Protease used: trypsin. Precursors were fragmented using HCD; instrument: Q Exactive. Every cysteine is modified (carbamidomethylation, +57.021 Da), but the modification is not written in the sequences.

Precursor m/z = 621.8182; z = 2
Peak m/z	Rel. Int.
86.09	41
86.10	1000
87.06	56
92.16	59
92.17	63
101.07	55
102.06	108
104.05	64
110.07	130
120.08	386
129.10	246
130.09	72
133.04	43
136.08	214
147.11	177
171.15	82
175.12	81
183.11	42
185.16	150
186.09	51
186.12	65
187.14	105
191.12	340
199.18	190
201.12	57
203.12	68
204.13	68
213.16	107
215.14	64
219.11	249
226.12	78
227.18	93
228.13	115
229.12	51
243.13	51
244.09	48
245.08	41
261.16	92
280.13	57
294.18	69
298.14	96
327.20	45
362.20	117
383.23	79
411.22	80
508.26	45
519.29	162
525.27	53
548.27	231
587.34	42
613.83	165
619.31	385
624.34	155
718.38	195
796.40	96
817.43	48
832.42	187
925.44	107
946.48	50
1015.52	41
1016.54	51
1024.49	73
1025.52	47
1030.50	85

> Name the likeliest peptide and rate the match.
1. (-17.03)-QSVLNVAGETGGK - confident, 99%

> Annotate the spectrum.
| m/z | ion |
|---|---|
| 86.10 | imm(L/I) |
| 619.31 | y7 |
| 129.10 | y1-H2O |
| 548.27 | y6 |
| 718.38 | y8 |
| 832.42 | y9 |
| 147.11 | y1 |
| 624.34 | b6 |
| 362.20 | y4 |
| 228.13 | int. VAG |
| 102.06 | imm(E) |
| 298.14 | b3 |
| 261.16 | y3 |
| 411.22 | b4 |
| 383.23 | a4 |
| 130.09 | y1-NH3 |
| 204.13 | y2 |
| 186.12 | y2-H2O |
| 280.13 | b3-H2O |
| 87.06 | imm(N) |
| 101.07 | imm(Q) |
| 525.27 | b5 |
| 327.20 | int. VLN |

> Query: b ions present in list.
b3, b4, b5 and b6.